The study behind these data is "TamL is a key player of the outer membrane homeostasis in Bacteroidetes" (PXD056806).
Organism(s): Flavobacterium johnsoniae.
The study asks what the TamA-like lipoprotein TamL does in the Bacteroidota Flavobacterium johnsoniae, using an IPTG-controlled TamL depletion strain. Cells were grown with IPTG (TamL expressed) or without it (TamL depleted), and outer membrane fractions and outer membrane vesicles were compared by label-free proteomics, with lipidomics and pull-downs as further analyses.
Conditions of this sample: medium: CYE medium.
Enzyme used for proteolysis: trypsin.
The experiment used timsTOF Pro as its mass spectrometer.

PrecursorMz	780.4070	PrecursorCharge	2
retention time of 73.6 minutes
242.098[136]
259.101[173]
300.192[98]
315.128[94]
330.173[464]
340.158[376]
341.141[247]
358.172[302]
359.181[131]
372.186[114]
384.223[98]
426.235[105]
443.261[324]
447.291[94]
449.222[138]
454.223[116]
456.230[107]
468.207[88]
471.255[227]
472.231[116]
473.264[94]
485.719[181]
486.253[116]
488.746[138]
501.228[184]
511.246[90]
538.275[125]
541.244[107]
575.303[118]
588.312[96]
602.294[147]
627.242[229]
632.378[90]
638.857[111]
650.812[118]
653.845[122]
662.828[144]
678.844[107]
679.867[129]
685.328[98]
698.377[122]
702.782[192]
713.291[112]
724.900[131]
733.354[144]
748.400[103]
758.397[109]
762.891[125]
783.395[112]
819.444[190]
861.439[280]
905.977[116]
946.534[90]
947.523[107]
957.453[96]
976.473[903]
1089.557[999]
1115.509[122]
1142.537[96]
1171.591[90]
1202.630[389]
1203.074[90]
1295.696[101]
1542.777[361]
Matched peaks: 861.439: y7 | 976.473: y8 | 488.746: y8(2+) | 1089.557: y9 | 1202.630: y10 | 679.867: y12(2+) | 259.101: b3 | 358.172: b4 | 471.255: b5 | 340.158: b4-H2O | 341.141: b4-NH3 | 454.223: b5-NH3 | 443.261: a5 | 300.192: int. LSV | 384.223: int. NGVI
Call: SNGVILDNWDLSVK
Estimated confidence: high
Could also be: none
Mods: none; Precursor error: +0.2 ppm; Cleavages seen: 6 of 13; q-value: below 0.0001; From protein: Chemotaxis protein MotB (SAMN05444388_11065, A0A1M5SNU0); Protein positions: 194-207; Taxon: Flavobacterium johnsoniae; Neutral mass: 1558.799 Da